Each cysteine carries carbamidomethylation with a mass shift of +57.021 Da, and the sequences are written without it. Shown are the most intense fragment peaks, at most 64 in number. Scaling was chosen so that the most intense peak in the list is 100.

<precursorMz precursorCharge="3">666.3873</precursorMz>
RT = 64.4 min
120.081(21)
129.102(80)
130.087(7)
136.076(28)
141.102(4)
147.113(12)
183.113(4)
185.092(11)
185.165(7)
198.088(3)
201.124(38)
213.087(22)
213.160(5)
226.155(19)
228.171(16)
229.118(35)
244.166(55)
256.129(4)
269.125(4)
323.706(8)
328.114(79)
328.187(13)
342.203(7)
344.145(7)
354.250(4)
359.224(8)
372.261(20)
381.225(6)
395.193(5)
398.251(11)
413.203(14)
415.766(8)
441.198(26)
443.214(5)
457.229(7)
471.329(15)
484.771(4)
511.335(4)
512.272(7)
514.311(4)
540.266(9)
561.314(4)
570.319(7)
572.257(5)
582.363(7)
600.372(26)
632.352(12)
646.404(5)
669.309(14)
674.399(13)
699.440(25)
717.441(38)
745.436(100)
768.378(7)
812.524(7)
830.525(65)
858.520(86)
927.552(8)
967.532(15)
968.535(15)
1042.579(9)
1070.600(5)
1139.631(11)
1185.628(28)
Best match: IGARIYALPDDLVEVKPK
Confidence: very strong
PTMs: none; Formula: C92H153N23O26; Precursor mass error: +2.2 ppm; Explained intensity: 87%; Bond coverage: 14 of 17; Organism: Mus musculus; Residues the ladder does not order: I1-R4
Peak annotations:
| m/z | ion |
|---|---|
| 129.102 | y1-H2O |
| 130.087 | y1-NH3 |
| 136.076 | imm Y |
| 147.113 | y1 |
| 185.092 | int(PD-CO) |
| 185.165 | int(LV-CO) |
| 201.124 | int(DL-CO) |
| 213.087 | int(PD) |
| 213.160 | int(LV) |
| 226.155 | y2-H2O |
| 228.171 | int(VK) |
| 229.118 | int(DL) |
| 244.166 | y2 |
| 328.114 | int(PDD) |
| 328.187 | int(DLV) |
| 342.203 | int(LVE) |
| 344.145 | int(DDL) |
| 354.250 | y3-H2O |
| 372.261 | y3 |
| 381.225 | b4-NH3 |
| 398.251 | b4 |
| 441.198 | int(LPDD) |
| 443.214 | int(DDLV) |
| 457.229 | int(DLVE) |
| 471.329 | y4 |
| 511.335 | b5 |
| 540.266 | int(PDDLV) |
| 561.314 | y10-H2O++ |
| 570.319 | y10++ |
| 582.363 | y5-H2O |
| 600.372 | y5 |
| 646.404 | a6 |
| 669.309 | int(PDDLVE) |
| 674.399 | b6 |
| 699.440 | y6 |
| 717.441 | a7 |
| 745.436 | b7 |
| 812.524 | y7 |
| 830.525 | a8 |
| 858.520 | b8 |
| 927.552 | y8 |
| 1042.579 | y9 |
| 1070.600 | b10 |
| 1139.631 | y10 |
| 1185.628 | b11 |

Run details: This sample is of Mus musculus origin. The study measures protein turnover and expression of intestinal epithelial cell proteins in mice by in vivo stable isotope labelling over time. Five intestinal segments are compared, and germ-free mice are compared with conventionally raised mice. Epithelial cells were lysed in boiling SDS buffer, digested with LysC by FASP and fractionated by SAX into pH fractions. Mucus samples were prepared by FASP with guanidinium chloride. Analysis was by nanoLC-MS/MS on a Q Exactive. Experimental condition: fraction: SAX fraction pH 3. The peptide ions were fragmented by HCD.